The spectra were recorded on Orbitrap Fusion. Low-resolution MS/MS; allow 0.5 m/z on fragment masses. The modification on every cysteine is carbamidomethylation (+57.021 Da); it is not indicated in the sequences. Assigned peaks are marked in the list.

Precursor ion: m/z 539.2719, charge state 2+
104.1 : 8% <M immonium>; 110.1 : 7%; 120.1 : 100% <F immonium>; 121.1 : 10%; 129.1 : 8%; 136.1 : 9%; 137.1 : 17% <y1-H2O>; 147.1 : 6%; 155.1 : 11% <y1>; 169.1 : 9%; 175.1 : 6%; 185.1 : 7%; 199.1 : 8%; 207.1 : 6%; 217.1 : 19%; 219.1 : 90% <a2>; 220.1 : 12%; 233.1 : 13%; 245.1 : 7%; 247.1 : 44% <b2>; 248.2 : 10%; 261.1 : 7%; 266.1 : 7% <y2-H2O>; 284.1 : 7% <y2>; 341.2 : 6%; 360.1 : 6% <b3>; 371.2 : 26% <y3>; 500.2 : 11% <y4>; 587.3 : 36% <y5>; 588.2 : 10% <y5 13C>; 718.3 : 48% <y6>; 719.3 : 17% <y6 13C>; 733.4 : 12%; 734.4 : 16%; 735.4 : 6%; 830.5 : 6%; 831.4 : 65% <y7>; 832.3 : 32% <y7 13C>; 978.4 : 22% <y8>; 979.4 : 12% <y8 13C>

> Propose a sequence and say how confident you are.
VFLMSESEK[+8.0142]
Chance of being right: 0.99

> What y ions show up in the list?
y1, y2, y3, y4, y5, y6, y7 and y8.

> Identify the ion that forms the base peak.
Ion: F immonium. m/z: 120.1. Corresponds to the immonium ion of phenylalanine.